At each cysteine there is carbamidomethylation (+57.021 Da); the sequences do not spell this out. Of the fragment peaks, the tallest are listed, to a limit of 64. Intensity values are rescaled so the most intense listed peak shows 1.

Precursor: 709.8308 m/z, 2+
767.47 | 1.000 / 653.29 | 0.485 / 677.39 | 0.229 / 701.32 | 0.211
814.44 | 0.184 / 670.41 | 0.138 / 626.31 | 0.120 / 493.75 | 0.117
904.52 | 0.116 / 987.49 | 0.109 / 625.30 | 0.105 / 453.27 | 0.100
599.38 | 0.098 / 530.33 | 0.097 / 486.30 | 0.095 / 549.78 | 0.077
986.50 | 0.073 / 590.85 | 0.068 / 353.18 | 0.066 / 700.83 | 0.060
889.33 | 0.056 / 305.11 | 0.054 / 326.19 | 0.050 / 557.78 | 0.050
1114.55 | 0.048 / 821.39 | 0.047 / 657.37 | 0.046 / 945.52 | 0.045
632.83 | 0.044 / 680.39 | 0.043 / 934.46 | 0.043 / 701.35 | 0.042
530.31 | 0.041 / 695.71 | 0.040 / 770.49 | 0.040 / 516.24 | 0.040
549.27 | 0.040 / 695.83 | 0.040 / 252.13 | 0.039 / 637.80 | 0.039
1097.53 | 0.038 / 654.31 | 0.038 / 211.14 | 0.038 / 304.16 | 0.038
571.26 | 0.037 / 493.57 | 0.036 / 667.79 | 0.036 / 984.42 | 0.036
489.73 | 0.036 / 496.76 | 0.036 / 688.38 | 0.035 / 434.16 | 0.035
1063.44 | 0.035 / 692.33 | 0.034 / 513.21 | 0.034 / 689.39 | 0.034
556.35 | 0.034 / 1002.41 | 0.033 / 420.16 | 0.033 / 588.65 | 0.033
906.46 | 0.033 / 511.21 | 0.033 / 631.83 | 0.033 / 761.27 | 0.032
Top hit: [Formyl]-EFQGDHFLLER
Est. probability: 0.75
Other contenders: none close
Measured neutral mass: 1417.647 Da
Peak annotations: 530.33 [y4]; 677.39 [y5]; 814.44 [y6]; 986.50 [y8]; 493.75 [y8²⁺]; 1114.55 [y9]; 557.78 [y9²⁺]; 305.11 [b2]; 889.33 [b7]; 1097.53 [y9-NH3]; 549.27 [y9-NH3²⁺]; 984.42 [b8-H2O]; 700.83 [parent-H2O²⁺]; 701.32 [parent-NH3²⁺]

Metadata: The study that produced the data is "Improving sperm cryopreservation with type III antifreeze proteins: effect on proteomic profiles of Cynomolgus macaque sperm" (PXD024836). The sample: organism: Macaca fascicularis; material: sperm. Proteins were digested with trypsin. Acquisition instrument: timsTOF Pro.